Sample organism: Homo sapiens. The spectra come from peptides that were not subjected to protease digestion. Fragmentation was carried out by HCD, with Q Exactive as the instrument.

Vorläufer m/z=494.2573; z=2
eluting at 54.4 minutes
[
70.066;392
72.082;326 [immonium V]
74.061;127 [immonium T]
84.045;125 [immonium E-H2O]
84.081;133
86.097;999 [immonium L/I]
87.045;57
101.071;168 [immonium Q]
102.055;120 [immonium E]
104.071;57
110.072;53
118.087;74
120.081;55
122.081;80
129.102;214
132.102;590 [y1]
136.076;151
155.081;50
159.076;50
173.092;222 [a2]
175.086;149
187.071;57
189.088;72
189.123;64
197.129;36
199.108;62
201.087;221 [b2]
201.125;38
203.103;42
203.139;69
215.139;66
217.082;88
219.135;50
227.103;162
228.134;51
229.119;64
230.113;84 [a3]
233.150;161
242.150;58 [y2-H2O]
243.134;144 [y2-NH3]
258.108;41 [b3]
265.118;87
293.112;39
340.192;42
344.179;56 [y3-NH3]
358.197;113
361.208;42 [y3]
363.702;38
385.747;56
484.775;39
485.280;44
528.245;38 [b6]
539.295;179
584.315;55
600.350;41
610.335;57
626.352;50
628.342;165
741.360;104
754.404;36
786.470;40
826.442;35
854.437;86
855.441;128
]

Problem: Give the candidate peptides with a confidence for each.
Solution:
#1 AEGAQAVTQL [high, 95%]

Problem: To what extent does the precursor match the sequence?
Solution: With a calculated m/z of 494.2589, the error comes to -3.3 ppm.

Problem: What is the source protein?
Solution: AP-3 complex subunit delta-1 (AP3D1, O14617), residues 543 to 552.

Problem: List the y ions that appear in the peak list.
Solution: y1 and y3.

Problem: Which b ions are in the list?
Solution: b2, b3 and b6.